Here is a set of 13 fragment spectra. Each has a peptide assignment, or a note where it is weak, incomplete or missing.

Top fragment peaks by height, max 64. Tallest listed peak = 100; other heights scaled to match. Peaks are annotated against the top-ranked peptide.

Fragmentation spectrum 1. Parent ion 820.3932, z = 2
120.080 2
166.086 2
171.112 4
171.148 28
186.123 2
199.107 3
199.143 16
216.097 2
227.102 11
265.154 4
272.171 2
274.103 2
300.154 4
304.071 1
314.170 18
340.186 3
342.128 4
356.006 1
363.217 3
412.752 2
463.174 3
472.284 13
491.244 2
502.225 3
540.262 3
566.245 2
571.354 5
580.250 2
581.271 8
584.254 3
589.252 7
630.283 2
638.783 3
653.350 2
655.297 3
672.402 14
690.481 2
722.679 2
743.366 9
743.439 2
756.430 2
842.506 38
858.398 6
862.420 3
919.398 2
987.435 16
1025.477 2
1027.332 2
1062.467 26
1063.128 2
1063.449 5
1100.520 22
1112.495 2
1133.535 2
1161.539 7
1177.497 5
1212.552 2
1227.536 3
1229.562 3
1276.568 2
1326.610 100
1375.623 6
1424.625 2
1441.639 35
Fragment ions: no assignments
Suggested sequence: none found
Measured neutral mass: 1638.772 Da

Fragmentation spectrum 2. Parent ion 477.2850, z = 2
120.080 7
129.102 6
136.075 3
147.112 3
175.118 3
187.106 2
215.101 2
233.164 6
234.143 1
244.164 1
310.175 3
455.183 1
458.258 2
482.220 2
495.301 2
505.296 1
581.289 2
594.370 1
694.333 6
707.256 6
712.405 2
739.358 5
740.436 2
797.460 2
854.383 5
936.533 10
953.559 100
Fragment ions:
y1	175.118
b5	495.301
b6	594.370
y7	740.436
y8	797.460
prec	953.559
Suggested sequence: RGPLAVNAR
Match confidence: good
Next best: none found
Chemical formula: C40H72N16O11; Calculated mass: 952.5566 Da; Measured neutral mass: 952.555 Da

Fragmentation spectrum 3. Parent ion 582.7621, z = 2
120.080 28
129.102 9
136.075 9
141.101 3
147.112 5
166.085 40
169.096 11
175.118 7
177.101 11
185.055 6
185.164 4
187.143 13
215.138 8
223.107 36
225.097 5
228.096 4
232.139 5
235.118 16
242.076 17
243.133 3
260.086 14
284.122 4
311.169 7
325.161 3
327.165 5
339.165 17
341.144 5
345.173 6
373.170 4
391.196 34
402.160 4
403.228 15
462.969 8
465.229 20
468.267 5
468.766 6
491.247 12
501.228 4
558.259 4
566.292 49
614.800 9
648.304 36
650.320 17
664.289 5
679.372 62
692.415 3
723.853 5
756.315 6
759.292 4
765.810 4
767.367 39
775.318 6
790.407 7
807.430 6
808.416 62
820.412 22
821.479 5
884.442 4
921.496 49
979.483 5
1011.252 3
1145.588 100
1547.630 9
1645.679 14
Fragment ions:
imm(F)	120.080
y1	166.085
b2-18	185.055
y2	223.107
b3-18	242.076
b3	260.086
internal-DPA	284.122
internal-GDPA	341.144
a4	345.173
b4	373.170
y4	391.196
internal-QTGD	402.160
b5	501.228
y7	664.289
b8-18	756.315
y8-17	775.318
Suggested sequence: DSGLQTGDPAGF
Match confidence: firm
Next best: none found
Chemical formula: C49H73N13O20; Calculated mass: 1163.5095 Da; Measured neutral mass: 1163.510 Da

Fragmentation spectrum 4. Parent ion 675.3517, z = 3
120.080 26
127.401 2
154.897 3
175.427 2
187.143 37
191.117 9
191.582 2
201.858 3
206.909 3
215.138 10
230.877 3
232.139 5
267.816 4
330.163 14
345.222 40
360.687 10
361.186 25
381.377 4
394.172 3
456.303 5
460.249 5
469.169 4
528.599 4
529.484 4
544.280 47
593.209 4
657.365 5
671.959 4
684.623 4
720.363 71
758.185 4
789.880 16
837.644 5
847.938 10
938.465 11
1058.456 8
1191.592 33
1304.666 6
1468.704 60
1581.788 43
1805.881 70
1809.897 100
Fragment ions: no assignments
Suggested sequence: unknown
Measured neutral mass: 2023.033 Da

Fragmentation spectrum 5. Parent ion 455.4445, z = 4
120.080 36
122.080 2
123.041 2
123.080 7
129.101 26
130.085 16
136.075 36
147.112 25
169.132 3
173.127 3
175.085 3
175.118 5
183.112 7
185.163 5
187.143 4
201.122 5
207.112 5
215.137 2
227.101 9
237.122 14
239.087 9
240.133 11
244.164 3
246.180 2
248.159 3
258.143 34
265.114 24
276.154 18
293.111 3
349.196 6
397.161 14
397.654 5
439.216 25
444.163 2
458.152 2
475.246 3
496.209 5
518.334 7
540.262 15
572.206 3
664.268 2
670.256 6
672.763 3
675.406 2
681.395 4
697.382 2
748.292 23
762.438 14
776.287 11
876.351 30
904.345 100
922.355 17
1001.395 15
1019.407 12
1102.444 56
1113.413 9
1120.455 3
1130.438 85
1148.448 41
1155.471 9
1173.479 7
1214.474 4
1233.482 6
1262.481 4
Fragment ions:
imm(F)	120.080
y1-18	129.101
y1-17	130.085
imm(Y)	136.075
y1	147.112
internal-PE	227.101
y2-18	258.143
y2	276.154
internal-YE	293.111
y3	439.216
y4	540.262
y10^2+	670.256
b7-18	776.287
b8-18	904.345
b8	922.355
b9-18	1001.395
b9	1019.407
a10	1120.455
b10-18	1130.438
b10	1148.448
Suggested sequence: EGPPVFEQPEMTYEK, carrying a calcium ion in place of two protons (+37.947 Da) at an undetermined site
Match confidence: good
Next best: none found
Measured neutral mass: 1817.749 Da

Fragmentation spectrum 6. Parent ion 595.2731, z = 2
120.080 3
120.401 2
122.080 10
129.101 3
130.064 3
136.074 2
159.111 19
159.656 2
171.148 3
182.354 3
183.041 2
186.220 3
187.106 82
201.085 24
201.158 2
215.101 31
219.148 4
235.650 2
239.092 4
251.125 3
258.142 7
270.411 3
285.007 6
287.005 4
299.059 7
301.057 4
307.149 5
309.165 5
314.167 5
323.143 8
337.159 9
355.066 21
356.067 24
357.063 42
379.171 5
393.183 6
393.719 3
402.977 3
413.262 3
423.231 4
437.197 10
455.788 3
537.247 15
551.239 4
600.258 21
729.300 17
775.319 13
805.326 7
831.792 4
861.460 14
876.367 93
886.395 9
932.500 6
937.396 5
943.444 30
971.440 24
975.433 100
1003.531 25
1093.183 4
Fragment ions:
imm(F)	120.080
imm(Y)	136.074
a2	187.106
y2-18	201.085
b2	215.101
b3	314.167
y6	729.300
b6	775.319
y7	876.367
a8	943.444
b8	971.440
y8	975.433
Suggested sequence: DVVFEYPVEA with a sodium ion in place of a proton (+21.982 Da); the site is not settled
Match confidence: good
Next best: none found
Measured neutral mass: 1188.532 Da

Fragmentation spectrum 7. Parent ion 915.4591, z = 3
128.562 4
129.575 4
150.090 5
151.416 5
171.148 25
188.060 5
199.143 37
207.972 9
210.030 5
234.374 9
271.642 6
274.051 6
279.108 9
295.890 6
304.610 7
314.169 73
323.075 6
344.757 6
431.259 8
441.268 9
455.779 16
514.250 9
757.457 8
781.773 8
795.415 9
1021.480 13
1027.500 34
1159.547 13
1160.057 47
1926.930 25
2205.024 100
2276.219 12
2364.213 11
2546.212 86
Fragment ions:
a2	171.148
b2	199.143
b3	314.169
y4	431.259
internal-VDLL	441.268
y10^2+	514.250
y20^2+	1021.480
y10	1027.500
y22^2+	1159.547
y21	2205.024
y24	2546.212
Suggested sequence: VVDLLYDTAIISSGFTPDSPAELGNK with a sodium ion in place of a proton (+21.982 Da) (unlocalised)
Match confidence: tentative
Next best: none found
Measured neutral mass: 2743.355 Da

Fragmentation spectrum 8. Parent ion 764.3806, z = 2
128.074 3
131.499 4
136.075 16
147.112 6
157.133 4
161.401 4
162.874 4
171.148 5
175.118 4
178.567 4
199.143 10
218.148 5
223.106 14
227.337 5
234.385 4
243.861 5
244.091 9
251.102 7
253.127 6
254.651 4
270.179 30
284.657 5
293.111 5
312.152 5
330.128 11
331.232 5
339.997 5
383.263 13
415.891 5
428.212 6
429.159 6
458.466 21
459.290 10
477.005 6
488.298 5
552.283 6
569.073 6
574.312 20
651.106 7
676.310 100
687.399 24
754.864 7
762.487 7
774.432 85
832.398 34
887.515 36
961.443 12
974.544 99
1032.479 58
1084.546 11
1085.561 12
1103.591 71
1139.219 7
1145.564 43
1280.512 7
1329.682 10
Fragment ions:
imm(Y)	136.075
y1	147.112
y2	218.148
internal-SY-28	223.106
b3-18	244.091
internal-SY	251.102
internal-YE	293.111
y3	331.232
internal-DQLA	428.212
y4	459.290
y5	574.312
y6	687.399
y7	774.432
y8	887.515
y9	974.544
y10	1103.591
Suggested sequence: SSSYESLSLDQLAK
Match confidence: firm
Next best: none found
Chemical formula: C65H106N16O26; Calculated mass: 1526.7464 Da; Measured neutral mass: 1526.747 Da

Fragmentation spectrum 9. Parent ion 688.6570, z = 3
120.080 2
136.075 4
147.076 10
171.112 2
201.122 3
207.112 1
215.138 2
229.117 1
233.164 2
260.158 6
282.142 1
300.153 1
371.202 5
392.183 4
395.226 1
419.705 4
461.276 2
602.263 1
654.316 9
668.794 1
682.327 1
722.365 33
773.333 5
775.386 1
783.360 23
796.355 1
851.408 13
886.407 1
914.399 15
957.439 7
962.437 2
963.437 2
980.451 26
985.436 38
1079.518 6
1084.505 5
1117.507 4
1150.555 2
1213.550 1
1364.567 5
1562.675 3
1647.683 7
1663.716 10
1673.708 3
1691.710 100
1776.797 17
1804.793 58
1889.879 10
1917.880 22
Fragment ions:
y2	147.076
internal-AV	171.112
internal-VE-28	201.122
internal-VE	229.117
y3	260.158
internal-AVE-18	282.142
internal-AVE	300.153
b3	371.202
b7^2+	392.183
b6	654.316
b7	783.360
y8	851.408
a8	886.407
b8	914.399
a9	957.439
y9-18	962.437
y9-18 iso1	963.437
y9	980.451
b9	985.436
y10	1079.518
b10	1084.505
y11	1150.555
b11	1213.550
b12	1364.567
b14	1562.675
a15	1663.716
b15-18	1673.708
b15	1691.710
a16	1776.797
b16	1804.793
a17	1889.879
b17	1917.880
Suggested sequence: VDRPADEMAVEEPTEIIGA with a sodium ion in place of a proton (+21.982 Da); the site is not settled
Match confidence: good
Next best: none found
Measured neutral mass: 2062.949 Da

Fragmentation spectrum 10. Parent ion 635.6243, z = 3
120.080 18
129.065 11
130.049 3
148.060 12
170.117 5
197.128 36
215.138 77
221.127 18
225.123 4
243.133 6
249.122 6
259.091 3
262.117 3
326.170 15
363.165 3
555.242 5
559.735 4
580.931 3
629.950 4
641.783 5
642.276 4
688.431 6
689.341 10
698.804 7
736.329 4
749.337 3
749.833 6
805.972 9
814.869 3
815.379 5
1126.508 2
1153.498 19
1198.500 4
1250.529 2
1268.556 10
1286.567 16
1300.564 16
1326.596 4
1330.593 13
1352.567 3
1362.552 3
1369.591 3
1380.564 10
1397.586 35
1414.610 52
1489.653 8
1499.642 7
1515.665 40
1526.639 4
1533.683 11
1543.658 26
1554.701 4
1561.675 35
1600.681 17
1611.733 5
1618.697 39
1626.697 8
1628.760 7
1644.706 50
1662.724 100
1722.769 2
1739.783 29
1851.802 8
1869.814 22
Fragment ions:
imm(F)	120.080
y1-18	130.049
y1	148.060
a2	215.138
internal-TF-28	221.127
b2-18	225.123
b2	243.133
internal-TF	249.122
y2-17	259.091
internal-FN	262.117
b3-18	326.170
internal-TFN	363.165
prec-17^3+	629.950
y11-18^2+	641.783
y11-17^2+	642.276
y6	689.341
y12-18^2+	698.804
b14^2+	815.379
y10	1153.498
b10-18	1198.500
y11	1300.564
b11-18	1326.596
y12-17	1397.586
y12	1414.610
y13-18	1543.658
b13-18	1554.701
y13	1561.675
b14-18	1611.733
y14-18	1644.706
y14	1662.724
b15-18	1739.783
Suggested sequence: EITFNFPTIDKLDGQE with a calcium ion in place of two protons (+37.947 Da); the site is not settled
Match confidence: good
Next best: none found
Measured neutral mass: 1903.851 Da

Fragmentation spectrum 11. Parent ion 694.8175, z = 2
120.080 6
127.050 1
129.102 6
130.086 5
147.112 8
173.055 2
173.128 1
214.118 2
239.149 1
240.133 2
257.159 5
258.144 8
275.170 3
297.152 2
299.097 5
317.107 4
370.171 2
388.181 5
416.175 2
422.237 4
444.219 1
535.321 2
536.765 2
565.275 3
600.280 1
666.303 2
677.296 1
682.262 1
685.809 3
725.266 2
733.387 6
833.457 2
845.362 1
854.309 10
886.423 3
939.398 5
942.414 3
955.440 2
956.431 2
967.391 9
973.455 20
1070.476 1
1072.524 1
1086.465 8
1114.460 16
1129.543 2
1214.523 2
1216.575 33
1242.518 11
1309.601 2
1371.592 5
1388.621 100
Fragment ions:
imm(F)	120.080
y1-18	129.102
y1-17	130.086
y1	147.112
b2	173.055
y2-18	257.159
y2-17	258.144
y2	275.170
b4-18	299.097
b4	317.107
a5	388.181
b5	416.175
y3	422.237
y4	535.321
y9^2+	536.765
y10^2+	565.275
y11-17^2+	600.280
y12^2+	666.303
prec-18^2+	685.809
b8	725.266
b9	854.309
y7	886.423
a10	939.398
y8-18	955.440
y8-17	956.431
b10	967.391
y8	973.455
y9	1072.524
a11	1086.465
b11	1114.460
y10	1129.543
a12	1214.523
y11	1216.575
b12	1242.518
prec	1388.621
Suggested sequence: GDSGVSAEEIFQK, carrying a sodium ion in place of a proton (+21.982 Da) at an undetermined site
Match confidence: good
Next best: none found
Measured neutral mass: 1387.620 Da

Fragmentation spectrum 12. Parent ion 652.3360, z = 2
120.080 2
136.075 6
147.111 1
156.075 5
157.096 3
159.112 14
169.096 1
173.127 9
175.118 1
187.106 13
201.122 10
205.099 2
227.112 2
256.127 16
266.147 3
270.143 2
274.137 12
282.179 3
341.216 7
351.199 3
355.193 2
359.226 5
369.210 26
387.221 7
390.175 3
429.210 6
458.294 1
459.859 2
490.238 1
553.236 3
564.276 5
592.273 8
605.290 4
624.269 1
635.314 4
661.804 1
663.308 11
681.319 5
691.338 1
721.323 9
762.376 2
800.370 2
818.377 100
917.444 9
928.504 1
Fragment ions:
imm(Y)	136.075
y1	156.075
a2	159.112
b2-18	169.096
internal-SI-28	173.127
b2	187.106
internal-SI	201.122
y2	227.112
b3-18	256.127
internal-PPA	266.147
b3	274.137
a4	359.226
b4-18	369.210
b4	387.221
y3	390.175
internal-PPAY	429.210
y4	553.236
internal-PPAYY	592.273
y5	624.269
internal-PPAYYA	663.308
y6	721.323
y7	818.377
y8	917.444
Suggested sequence: SVSIVPPAYYAH
Match confidence: firm
Next best: none found
Chemical formula: C62H90N14O17; Calculated mass: 1302.6608 Da; Measured neutral mass: 1302.657 Da

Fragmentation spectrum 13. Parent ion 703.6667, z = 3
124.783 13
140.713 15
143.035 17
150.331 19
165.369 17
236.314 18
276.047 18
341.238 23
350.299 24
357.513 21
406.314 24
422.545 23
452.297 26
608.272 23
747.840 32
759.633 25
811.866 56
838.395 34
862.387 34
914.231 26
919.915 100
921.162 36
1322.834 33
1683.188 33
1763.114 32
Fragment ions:
y13^2+	747.840
y14^2+	811.866
y7	838.395
y15^2+	862.387
Suggested sequence: ASLNTQSFISEASFQETAR, carrying a sodium ion in place of a proton (+21.982 Da) at an undetermined site
Match confidence: tentative
Next best: none found
Measured neutral mass: 2107.978 Da

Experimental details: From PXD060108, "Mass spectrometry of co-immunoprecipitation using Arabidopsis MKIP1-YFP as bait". The material is from Arabidopsis thaliana. Co-immunoprecipitation with anti-YFP beads coupled to shotgun proteomics was used to identify proteins bound to the plastid protein MKIP1 in Arabidopsis lines expressing MKIP1-YFP, with untransformed wild-type (Col-0) plants as controls. Three independent experiments with multiple replicate plants were analysed separately. Protein cleavage by trypsin. Spectra were acquired on Q Exactive. Processing: isotope clusters collapsed and converted to charge 1; other peaks left as measured.